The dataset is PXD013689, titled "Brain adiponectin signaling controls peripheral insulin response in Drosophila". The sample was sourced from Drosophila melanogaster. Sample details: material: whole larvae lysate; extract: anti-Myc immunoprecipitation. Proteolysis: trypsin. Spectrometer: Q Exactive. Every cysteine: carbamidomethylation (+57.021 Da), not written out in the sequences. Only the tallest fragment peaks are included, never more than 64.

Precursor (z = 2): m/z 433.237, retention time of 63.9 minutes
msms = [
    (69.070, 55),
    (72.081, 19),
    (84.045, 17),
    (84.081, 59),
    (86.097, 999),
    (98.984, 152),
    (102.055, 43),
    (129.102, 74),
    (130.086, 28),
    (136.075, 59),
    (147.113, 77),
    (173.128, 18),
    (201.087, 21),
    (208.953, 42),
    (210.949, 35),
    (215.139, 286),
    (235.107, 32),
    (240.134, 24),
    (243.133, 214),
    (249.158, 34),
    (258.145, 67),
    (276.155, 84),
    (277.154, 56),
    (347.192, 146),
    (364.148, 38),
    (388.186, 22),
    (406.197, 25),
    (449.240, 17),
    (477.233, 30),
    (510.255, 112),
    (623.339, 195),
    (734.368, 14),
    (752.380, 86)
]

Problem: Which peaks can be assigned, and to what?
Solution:
147.113  y1 +K
276.155  y2 +E
347.192  y3 +A
510.255  y4 +Y
623.339  y5 +L
752.380  y6 +E
243.133  b2 +IE
129.102  y1-H2O
130.086  y1-NH3
258.145  y2-H2O
734.368  y6-H2O
215.139  a2
201.087  internal AE
235.107  internal YA
249.158  internal LY-CO
277.154  internal LY
364.148  internal YAE
388.186  internal ELY-H2O
406.197  internal ELY
477.233  internal ELYA
84.045  imm. E-H2O
84.081  imm. K-NH3
86.097  imm. L/I
102.055  imm. E
136.075  imm. Y

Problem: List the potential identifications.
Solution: IELYAEK
Certainty: 99%
Runners-up: none

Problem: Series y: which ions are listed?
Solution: y1, y2, y3, y4, y5 and y6.

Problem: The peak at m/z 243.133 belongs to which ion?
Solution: Peak m/z 243.133 -> b2: the first 2 residues (IE), charge 1+.

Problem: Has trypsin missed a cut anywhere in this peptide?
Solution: No, none.

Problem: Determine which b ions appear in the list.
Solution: b2.